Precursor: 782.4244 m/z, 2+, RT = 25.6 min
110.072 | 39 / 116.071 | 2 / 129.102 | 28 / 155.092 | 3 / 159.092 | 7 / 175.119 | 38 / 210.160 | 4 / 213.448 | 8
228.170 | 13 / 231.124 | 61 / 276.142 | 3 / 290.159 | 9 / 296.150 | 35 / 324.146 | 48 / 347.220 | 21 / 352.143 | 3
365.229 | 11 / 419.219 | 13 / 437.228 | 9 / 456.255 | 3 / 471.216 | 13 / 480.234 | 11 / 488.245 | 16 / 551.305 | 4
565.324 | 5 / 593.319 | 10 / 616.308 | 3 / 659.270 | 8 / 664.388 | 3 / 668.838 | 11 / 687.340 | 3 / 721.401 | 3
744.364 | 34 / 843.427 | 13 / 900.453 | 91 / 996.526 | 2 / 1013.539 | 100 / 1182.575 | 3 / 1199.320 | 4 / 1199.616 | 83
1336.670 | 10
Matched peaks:
- 175.119: y1 +R
- 488.245: y4 +PTD
- 616.308: y5 +Q
- 687.340: y6 +A
- 744.364: y7 +G
- 843.427: y8 +V
- 900.453: y9 +G
- 1013.539: y10 +L
- 1199.616: y11 +W
- 1336.670: y12 +H
- 668.838: y12²⁺
- 228.170: b2 +VK
- 365.229: b3 +H
- 551.305: b4 +W
- 664.388: b5 +L
- 721.401: b6 +G
- 471.216: y4-NH3
- 1182.575: y11-NH3
- 210.160: b2-H2O
- 347.220: b3-H2O
- 296.150: internal HW-CO
- 324.146: internal HW
- 437.228: internal HWL
- 456.255: internal WLGV
- 565.324: internal KHWL
- 110.072: imm H
- 159.092: imm W
Assignment: VKHWLGVGAQPTDR - 99%
Mods: none | Precursor mass error: +1.6 ppm | Matched intensity: 79% | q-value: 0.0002 | Protein: Small ribosomal subunit protein bS16 (rpsP, N0BGU0) | Residues the ladder does not order: V1-K2, P11-D13

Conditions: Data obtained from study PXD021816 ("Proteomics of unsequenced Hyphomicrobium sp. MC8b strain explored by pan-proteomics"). Species of origin: Hyphomicrobium sp. MC8b. Conditions of this sample: strain: MC8b; material: cells; medium: mineral minimal medium; time: exponential phase; genome: PRJEB40967. The protease here was trypsin. Measured on Q Exactive HF.